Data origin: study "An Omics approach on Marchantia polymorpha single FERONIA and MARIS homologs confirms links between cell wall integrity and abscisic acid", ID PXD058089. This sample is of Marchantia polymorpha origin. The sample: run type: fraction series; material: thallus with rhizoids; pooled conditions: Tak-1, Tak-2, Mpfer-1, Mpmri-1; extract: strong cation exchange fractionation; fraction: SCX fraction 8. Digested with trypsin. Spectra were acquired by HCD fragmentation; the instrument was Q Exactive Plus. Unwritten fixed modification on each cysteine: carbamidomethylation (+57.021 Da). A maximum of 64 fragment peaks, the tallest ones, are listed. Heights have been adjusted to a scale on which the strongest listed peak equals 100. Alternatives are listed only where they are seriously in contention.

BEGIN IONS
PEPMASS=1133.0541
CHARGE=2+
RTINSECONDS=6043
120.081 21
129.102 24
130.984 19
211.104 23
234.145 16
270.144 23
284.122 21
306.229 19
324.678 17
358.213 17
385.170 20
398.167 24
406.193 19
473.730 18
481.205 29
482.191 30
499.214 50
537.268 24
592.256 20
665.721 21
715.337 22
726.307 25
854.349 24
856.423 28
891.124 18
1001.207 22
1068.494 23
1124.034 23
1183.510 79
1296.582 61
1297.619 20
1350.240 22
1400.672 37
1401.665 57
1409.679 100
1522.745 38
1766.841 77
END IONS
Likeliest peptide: TPADNPFILLDTIFDADGSDK, probability 0.99
Modifications: none
Elemental formula: C101H153N23O36
Matched intensity: 62%
Cleavages seen: 11 of 20
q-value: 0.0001
Protein match: Lipoxygenase (AXG93_1847s1470, A0A176VGX1)
Position in protein: 350-370
Order not fixed by the main ion series: T1-A3, P6-F7, T12-I13, F14-D15, A16-D17, G18-K21
Peak assignments: {"y4": 406.193, "y6": 592.256, "y8": 854.349, "y10": 1068.494, "y11": 1183.510, "y12": 1296.582, "y13": 1409.679, "y14": 1522.745, "b3": 270.144, "b4": 385.170, "b5": 499.214, "b8": 856.423, "y1-H2O": 129.102, "b5-H2O": 481.205, "b5-NH3": 482.191, "b7-NH3": 726.307, "precursor-H2O++": 1124.034, "int(PAD)": 284.122, "int(PFI)": 358.213, "int(PADN)": 398.167, "immonium F": 120.081}